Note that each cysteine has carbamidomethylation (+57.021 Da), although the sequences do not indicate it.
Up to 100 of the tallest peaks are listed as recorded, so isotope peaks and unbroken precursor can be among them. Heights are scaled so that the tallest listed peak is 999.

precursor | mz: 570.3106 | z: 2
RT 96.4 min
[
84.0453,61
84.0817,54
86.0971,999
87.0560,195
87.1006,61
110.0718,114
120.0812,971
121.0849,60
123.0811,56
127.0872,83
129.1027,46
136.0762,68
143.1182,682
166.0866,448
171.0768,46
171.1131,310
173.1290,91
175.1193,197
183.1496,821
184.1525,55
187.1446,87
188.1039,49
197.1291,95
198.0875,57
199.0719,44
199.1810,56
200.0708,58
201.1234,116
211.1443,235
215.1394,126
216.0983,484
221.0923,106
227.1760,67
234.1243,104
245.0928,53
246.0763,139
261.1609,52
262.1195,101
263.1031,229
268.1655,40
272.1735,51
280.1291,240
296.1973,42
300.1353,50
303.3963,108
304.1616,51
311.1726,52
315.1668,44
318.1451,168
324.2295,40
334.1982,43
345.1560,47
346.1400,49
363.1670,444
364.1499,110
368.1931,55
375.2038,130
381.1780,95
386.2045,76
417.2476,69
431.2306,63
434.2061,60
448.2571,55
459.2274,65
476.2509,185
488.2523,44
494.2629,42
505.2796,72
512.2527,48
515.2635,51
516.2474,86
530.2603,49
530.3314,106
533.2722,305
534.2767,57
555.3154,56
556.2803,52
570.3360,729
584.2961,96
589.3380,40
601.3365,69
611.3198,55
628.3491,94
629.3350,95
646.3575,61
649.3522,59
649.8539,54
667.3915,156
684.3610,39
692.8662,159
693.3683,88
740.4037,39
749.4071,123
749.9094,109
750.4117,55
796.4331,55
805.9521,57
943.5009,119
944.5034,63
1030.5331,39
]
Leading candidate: AVTNFIITNF
Probability correct: 99%
Mods: none
Elemental formula: C54H82N12O15
Monoisotopic mass: 1138.6023 Da
Order taken from the database: A1-V2, T3-N4
Annotated peaks:
* 86.0971 = Imm-L/I
* 87.0560 = Imm-N
* 87.1006 = Imm-L/I 13C
* 120.0812 = Imm-F
* 121.0849 = Imm-F 13C
* 143.1182 = a2
* 166.0866 = y1
* 171.1131 = b2
* 173.1290 = internal-VT-28
* 187.1446 = internal-IT-28
* 188.1039 = internal-TN-28
* 197.1291 = internal-IT-18
* 198.0875 = internal-TN-18
* 199.1810 = internal-II-28
* 201.1234 = internal-VT
* 215.1394 = internal-IT
* 216.0983 = internal-TN
* 227.1760 = internal-II
* 261.1609 = internal-FI
* 262.1195 = y2-18
* 263.1031 = y2-17
* 280.1291 = y2
* 315.1668 = internal-VTN
* 363.1670 = y3-18
* 364.1499 = y3-17
* 368.1931 = b4-18
* 375.2038 = internal-NFI
* 381.1780 = y3
* 386.2045 = b4
* 476.2509 = y4-18
* 494.2629 = y4
* 505.2796 = a5
* 515.2635 = b5-18
* 516.2474 = b5-17
* 533.2722 = b5
* 534.2767 = b5 13C
* 589.3380 = y5-18
* 628.3491 = b6-18
* 629.3350 = b6-17
* 646.3575 = b6

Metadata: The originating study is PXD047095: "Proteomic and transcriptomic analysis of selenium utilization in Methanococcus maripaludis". organism=Methanococcus maripaludis. Recorded for this sample: strain: JJ (DSM 2067); genome: CP026606; material: cells; medium: McSe medium. Proteins were digested with trypsin. The instrument was Q Exactive, and the fragmentation method was HCD.